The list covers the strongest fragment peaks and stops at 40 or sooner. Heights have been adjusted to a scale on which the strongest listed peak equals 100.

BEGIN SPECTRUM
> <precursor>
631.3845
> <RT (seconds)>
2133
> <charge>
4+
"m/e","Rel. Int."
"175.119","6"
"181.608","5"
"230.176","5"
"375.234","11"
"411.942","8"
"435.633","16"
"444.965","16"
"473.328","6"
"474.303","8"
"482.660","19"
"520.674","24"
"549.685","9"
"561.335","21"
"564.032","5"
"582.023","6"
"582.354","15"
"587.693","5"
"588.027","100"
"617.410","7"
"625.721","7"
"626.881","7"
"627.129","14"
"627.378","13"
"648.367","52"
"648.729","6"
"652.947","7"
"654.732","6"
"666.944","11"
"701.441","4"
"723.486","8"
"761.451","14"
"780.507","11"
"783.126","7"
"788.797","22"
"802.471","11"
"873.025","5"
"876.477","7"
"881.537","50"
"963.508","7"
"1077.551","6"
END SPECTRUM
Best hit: [+229.1629]-MK[+229.1629]K[+229.1629]GTVLNSDISSVISR (99%)
Chemical formula: C101[13C]12H199N26[15N]3O32S; Theoretical neutral mass: 2521.4870 Da; Precursor mass error: +8.7 ppm; Backbone bonds with an ion: 11 of 16; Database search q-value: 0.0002; Measured neutral mass: 2521.509 Da
Ions assigned: 175.119 y1 | 375.234 y3 | 474.303 y4 | 561.335 y5 | 648.367 y6 | 761.451 y7 | 876.477 y8 | 963.508 y9 | 1077.551 y10 | 617.410 b5^2+ | 411.942 b5^3+ | 666.944 b6^2+ | 444.965 b6^3+ | 723.486 b7^2+ | 482.660 b7^3+ | 780.507 b8^2+ | 520.674 b8^3+ | 549.685 b9^3+ | 881.537 b10^2+ | 588.027 b10^3+ | 625.721 b11^3+ | 654.732 b12^3+ | 701.441 b2-NH3 | 873.025 b10-NH3^2+ | 626.881 prec-H2O^4+ | 627.129 prec-NH3^4+ | 627.378 prec-NH3^4+ isotope

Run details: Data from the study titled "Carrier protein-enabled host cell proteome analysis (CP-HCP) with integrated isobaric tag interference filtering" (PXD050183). Species: Escherichia coli. Sample details: strain: DH5-alpha; material: cell lysate digest; medium: LB broth. Proteolytic enzyme: trypsin. The instrument in this experiment was Orbitrap Fusion; ions were fragmented by HCD.